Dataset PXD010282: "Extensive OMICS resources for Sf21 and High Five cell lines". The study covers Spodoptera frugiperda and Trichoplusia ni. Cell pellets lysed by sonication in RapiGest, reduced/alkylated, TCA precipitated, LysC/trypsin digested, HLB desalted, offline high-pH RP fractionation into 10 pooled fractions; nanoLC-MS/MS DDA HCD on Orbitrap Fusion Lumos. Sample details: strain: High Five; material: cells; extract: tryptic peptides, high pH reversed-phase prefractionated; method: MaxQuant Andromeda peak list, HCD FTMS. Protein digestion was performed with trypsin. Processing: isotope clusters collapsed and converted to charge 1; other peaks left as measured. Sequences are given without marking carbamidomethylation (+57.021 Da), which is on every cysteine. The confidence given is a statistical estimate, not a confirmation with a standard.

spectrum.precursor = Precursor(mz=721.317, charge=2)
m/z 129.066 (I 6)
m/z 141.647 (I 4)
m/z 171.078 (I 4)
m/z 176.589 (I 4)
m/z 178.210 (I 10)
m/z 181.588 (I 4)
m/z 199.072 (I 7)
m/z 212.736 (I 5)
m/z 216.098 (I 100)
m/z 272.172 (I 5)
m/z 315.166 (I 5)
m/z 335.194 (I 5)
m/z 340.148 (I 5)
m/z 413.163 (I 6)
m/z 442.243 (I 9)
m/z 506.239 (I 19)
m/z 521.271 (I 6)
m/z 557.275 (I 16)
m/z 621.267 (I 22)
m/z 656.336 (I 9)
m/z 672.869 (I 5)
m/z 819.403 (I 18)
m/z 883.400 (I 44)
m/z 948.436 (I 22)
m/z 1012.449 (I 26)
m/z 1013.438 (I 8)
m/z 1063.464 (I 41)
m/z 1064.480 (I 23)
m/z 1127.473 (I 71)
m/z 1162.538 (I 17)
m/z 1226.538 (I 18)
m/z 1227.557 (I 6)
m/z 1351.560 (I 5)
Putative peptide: TNVDEYVDM[Oxidation]SPR
Conf.: 99%
PTMs: oxidation on M9 | Formula: C59H92N16O24S | Calculated mass: 1440.6191 Da | Bond coverage: 7 of 11 | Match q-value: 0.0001
What each peak is:
m/z 129.066 (I 6) "?"
m/z 141.647 (I 4) "?"
m/z 171.078 (I 4) "?"
m/z 176.589 (I 4) "?"
m/z 178.210 (I 10) "?"
m/z 181.588 (I 4) "?"
m/z 199.072 (I 7) "b2-NH3"
m/z 212.736 (I 5) "?"
m/z 216.098 (I 100) "b2"
m/z 272.172 (I 5) "y2"
m/z 315.166 (I 5) "b3"
m/z 335.194 (I 5) "?"
m/z 340.148 (I 5) "?"
m/z 413.163 (I 6) "b4-NH3"
m/z 442.243 (I 9) "y4-CH4SO"
m/z 506.239 (I 19) "y4"
m/z 521.271 (I 6) "?"
m/z 557.275 (I 16) "?"
m/z 621.267 (I 22) "y5"
m/z 656.336 (I 9) "y6-CH4SO"
m/z 672.869 (I 5) "?"
m/z 819.403 (I 18) "y7-CH4SO"
m/z 883.400 (I 44) "y7"
m/z 948.436 (I 22) "?"
m/z 1012.449 (I 26) "y8"
m/z 1013.438 (I 8) "?"
m/z 1063.464 (I 41) "?"
m/z 1064.480 (I 23) "?"
m/z 1127.473 (I 71) "y9"
m/z 1162.538 (I 17) "y10-CH4SO"
m/z 1226.538 (I 18) "y10"
m/z 1227.557 (I 6) "?"
m/z 1351.560 (I 5) "?"